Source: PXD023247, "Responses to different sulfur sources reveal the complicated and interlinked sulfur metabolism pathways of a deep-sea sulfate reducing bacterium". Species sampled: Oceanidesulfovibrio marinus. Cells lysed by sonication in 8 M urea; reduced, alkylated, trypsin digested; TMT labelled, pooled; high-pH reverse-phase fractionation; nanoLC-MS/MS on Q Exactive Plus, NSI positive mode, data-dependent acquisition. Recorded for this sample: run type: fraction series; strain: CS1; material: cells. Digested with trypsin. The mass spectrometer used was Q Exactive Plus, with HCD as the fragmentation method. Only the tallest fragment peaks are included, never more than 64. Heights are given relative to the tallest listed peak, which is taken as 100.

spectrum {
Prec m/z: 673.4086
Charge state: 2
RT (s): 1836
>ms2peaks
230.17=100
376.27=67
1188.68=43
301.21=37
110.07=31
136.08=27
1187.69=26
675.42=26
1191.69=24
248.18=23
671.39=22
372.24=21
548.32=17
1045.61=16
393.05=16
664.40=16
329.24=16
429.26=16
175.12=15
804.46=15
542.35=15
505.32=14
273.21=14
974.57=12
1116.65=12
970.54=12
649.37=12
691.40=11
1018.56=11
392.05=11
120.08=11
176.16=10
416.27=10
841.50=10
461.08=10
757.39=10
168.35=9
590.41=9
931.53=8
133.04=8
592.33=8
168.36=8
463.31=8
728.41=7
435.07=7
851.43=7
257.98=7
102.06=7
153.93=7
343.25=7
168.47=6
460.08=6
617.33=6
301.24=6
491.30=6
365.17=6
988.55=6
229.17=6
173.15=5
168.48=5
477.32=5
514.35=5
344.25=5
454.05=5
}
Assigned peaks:
- y1+, 376.27
- y2+, 505.32
- y4+, 675.42
- y5+, 804.46
- b2+, 429.26
- b3+, 542.35
- b4+, 671.39
- b5+, 728.41
- b6+, 841.50
- b7+, 970.54
- a3+, 514.35
- prec-H2O++, 664.40
- immonium E, 102.06
- tag ion, 230.17
First choice: (tmt)-QALEGLEK(tmt)
Est. probability: 85%
Alternatives: (tmt)-AQLEGLEK(tmt) (15%)
Mods: a TMT 6/10/11-plex tag on the N-terminus and a TMT 6/10/11-plex tag on K8
Formula: C54[13C]8H106N12[15N]2O18
Explained intensity: 35%
Backbone bonds with an ion: 6 of 7
Protein: Uncharacterized protein (DQK91_18230, A0A6P1ZCK0)
Taxon: Oceanidesulfovibrio marinus
Precursor neutral mass: 1344.803 Da
Order not fixed by the main ion series: Q1-A2
Another precursor seems to contribute: (tmt)-VSPEDLTK(tmt), charge 2, m/z 673.90; its peaks: b2+ 416.27, y2+ 477.32, y3+ 590.41, b5+ 757.39, y6+ 931.53, y7+ 1018.56